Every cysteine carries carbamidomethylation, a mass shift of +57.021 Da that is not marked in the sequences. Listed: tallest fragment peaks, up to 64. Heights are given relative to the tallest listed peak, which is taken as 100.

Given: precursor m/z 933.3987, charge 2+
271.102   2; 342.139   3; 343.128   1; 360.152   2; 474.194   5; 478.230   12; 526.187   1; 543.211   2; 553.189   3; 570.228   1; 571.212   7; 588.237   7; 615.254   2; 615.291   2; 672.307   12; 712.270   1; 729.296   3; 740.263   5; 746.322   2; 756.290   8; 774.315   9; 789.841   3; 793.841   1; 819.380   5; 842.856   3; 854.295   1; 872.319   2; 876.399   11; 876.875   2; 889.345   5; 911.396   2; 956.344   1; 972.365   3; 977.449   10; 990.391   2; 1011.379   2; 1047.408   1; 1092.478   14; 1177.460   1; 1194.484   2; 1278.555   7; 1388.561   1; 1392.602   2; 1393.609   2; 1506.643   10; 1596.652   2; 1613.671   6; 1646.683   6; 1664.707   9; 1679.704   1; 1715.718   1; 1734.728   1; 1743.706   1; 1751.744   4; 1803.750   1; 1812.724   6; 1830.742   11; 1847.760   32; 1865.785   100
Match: NSSANNWDTGFGHPQAY
Estimated confidence: 99%
PTMs: none
Elemental formula: C81H108N24O28
Calculated mass: 1864.7765 Da
Cleavages seen: 14 of 16
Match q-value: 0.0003
Precursor neutral mass: 1864.783 Da
Order not shown by the fragments: S3-A4, P14-Q15
Identified fragments:
* 1865.785 = precursor
* 1092.478 = y10
* 672.307 = y6
* 478.230 = y4
* 876.399 = y8
* 977.449 = y9
* 1506.643 = y13
* 1664.707 = y15
* 774.315 = b7
* 571.212 = b6-NH3
* 588.237 = b6
* 1278.555 = y11
* 1613.671 = b15
* 819.380 = y7
* 474.194 = b5
* 889.345 = b8
* 1751.744 = y16
* 342.139 = b4-H2O
* 842.856 = b16(2+)
* 615.291 = y5
* 1393.609 = y12 M+1
* 872.319 = b8-NH3
* 1194.484 = b11
* 990.391 = b9
* 746.322 = a7
* 360.152 = b4
* 1596.652 = b15-NH3
* 271.102 = b3-H2O
* 1392.602 = y12
* 1734.728 = y16-NH3
* 1177.460 = b11-NH3
* 1388.561 = b13
* 343.128 = b4-NH3
* 570.228 = b6-H2O
* 1047.408 = b10

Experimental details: Taxon: Mus musculus. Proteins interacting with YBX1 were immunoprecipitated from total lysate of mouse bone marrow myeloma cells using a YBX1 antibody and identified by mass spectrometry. Cell lysis, YBX1 immunoprecipitation, SDS-PAGE, in-gel reduction (DTT), alkylation (iodoacetamide) and trypsin digestion, peptide extraction with acetonitrile/formic acid; LC-MS/MS on Q Exactive HF. Recorded for this sample: material: bone marrow myeloma cells; treatment: immunoprecipitation with anti-YBX1 antibody; extract: YBX1 immunoprecipitate, in-gel trypsin digest. Enzymatic digestion was performed using trypsin. Fragmentation by CID; spectra measured on Q Exactive HF.